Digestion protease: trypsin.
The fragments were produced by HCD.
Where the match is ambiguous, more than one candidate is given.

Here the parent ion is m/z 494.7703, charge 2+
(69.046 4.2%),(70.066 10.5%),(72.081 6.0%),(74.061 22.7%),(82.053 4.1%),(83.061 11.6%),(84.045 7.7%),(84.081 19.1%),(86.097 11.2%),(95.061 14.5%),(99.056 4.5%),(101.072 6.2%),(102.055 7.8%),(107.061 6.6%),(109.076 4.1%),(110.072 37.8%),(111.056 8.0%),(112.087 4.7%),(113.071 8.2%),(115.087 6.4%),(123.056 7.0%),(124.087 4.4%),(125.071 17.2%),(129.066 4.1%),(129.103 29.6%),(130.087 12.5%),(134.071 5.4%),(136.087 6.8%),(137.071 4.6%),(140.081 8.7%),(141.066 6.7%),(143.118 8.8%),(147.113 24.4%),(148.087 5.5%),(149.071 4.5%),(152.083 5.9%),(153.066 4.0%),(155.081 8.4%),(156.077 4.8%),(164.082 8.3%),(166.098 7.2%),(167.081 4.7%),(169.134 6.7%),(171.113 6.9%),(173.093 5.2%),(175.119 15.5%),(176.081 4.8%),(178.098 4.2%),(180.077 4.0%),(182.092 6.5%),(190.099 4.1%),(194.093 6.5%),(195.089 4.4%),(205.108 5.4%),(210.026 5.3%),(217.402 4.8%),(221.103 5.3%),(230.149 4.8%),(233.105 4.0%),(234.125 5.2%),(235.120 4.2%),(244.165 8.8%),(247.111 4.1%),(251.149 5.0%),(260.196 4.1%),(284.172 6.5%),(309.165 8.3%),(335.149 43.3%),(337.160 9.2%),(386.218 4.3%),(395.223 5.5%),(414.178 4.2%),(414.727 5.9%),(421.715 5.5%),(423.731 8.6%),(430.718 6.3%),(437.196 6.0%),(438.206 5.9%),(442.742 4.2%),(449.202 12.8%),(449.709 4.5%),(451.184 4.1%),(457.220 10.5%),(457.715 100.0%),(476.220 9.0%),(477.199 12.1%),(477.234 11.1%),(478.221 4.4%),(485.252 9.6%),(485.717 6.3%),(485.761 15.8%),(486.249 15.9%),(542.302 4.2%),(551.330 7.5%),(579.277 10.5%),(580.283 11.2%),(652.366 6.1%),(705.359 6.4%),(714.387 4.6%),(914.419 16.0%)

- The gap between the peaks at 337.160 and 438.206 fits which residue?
  Taking the difference yields 101.046, in agreement with threonine (T), residue mass 101.048.

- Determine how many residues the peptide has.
  10 residues long.

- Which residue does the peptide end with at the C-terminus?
  K (lysine).

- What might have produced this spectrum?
  AAGHTGPLHK
Confidence: confident

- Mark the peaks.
  * 70.066 = Imm-P
* 74.061 = Imm-T
* 84.081 = Imm-K-NH3
* 86.097 = Imm-L/I
* 110.072 = Imm-H
* 115.087 = a(2)
* 125.071 = b(2)-H2O
* 129.103 = y(1)-H2O
* 130.087 = y(1)-NH3
* 147.113 = y(1)
* 182.092 = b(3)-H2O
* 284.172 = y(2)
* 309.165 = a(4)
* 337.160 = b(4)
* 386.218 = y(7)-H2O²⁺
* 395.223 = y(7)²⁺
* 414.727 = y(8)-H2O²⁺
* 421.715 = b(9)²⁺
* 423.731 = y(8)²⁺
* 438.206 = b(5)
* 485.761 = precursor-H2O²⁺
* 486.249 = precursor-NH3²⁺
* 551.330 = y(5)
* 652.366 = y(6)
* 705.359 = b(8)

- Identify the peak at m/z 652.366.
  The m/z 652.366 peak is y(6), meaning the last 6 residues (TGPLHK), charge 1+.